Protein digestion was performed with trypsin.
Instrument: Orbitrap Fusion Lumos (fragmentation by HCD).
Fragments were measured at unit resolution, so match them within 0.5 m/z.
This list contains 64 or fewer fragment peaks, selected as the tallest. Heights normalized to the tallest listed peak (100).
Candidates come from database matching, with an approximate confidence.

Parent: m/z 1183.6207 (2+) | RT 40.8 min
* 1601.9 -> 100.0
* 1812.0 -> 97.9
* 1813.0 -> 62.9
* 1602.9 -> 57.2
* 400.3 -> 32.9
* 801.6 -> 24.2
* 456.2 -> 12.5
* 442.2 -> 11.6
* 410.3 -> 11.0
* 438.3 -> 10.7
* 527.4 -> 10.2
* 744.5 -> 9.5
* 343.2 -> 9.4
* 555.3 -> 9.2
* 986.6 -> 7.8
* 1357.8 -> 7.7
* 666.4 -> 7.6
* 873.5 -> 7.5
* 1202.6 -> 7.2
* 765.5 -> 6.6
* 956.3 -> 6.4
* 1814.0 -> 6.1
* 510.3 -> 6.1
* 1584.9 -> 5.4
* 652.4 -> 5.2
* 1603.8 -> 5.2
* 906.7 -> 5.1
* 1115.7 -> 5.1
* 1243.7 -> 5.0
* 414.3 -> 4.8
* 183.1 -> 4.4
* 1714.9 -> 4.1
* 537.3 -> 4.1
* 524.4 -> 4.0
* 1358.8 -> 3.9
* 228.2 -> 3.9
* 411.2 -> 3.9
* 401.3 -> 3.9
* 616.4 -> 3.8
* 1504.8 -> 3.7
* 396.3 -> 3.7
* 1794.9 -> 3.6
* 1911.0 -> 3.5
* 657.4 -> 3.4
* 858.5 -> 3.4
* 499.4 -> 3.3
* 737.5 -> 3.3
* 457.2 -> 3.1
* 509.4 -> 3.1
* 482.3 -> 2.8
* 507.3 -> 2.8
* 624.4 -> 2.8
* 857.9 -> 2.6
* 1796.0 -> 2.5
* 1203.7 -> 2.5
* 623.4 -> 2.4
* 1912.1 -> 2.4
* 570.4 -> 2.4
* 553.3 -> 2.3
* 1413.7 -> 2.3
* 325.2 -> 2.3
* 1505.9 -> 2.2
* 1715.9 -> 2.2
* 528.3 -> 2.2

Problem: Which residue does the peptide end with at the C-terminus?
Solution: That is arginine (R).

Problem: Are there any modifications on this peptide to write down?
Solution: None.

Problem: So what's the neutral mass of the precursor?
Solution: Using (m/z − 1.00728) × 2, the mass is 2365.227 Da.

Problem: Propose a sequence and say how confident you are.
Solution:
* LGGLDVPIPFNQELESSAVPQR (probable)

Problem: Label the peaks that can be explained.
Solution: 228.2 b3; 400.3 y3; 401.3 y3 M+1; 438.3 b5-H2O; 456.2 b5; 457.2 b5 M+1; 482.3 y4-NH3; 499.4 y4; 527.4 a6; 537.3 b6-H2O; 553.3 y5-NH3; 555.3 b6; 570.4 y5; 624.4 a7; 652.4 b7; 657.4 y6; 737.5 a8; 744.5 y7; 765.5 b8; 801.6 y14++; 873.5 y8; 906.7 y16++; 986.6 y9; 1115.7 y10; 1243.7 y11; 1357.8 y12; 1358.8 y12 M+1; 1504.8 y13; 1505.9 y13 M+1; 1584.9 y14-NH3; 1601.9 y14; 1602.9 y14 M+1; 1714.9 y15; 1715.9 y15 M+1; 1794.9 y16-NH3; 1796.0 y16-NH3 M+1; 1812.0 y16; 1813.0 y16 M+1; 1911.0 y17; 1912.1 y17 M+1